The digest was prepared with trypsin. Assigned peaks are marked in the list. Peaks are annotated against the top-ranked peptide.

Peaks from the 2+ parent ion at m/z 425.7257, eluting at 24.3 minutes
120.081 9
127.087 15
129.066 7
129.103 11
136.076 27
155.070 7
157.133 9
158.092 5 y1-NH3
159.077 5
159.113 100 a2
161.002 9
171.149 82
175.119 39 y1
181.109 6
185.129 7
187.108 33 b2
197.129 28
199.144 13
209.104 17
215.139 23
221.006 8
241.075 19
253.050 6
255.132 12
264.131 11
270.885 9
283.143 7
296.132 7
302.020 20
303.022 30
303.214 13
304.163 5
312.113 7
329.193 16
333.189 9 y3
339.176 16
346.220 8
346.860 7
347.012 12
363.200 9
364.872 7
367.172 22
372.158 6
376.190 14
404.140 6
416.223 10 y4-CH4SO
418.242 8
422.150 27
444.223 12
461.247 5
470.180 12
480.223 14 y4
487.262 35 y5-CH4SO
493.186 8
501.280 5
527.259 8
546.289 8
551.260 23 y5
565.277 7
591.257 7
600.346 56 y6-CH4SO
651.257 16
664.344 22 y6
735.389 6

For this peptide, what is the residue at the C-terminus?
Arginine, symbol R.

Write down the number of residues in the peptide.
8 residues in total.

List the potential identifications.
SVLAM[+15.9949]ASR
Confidence: very high
Close rivals: none

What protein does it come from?
Serine/threonine protein kinase (PTSG_09611, F2ULH9, Salpingoeca rosetta), residues 328 to 335.